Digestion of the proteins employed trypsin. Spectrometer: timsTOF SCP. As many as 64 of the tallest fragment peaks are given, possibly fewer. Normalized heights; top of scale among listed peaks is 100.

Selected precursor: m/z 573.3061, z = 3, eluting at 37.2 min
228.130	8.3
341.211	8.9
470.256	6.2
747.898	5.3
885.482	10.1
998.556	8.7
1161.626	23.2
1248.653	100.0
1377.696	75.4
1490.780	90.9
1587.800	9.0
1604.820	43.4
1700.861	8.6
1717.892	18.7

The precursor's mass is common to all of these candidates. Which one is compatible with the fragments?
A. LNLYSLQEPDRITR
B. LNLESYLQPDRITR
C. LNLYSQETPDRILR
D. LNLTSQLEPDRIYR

Which one? B, LNLESYLQPDRITR. Series b and y, matched ions: 4 for A, 9 for B, 4 for C and 4 for D.

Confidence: high
Ion assignments: 885.482 y7, 998.556 y8, 1161.626 y9, 1248.653 y10, 1377.696 y11, 1490.780 y12, 1604.820 y13, 228.130 b2, 341.211 b3, 470.256 b4, 1587.800 y13-NH3, 1717.892 prec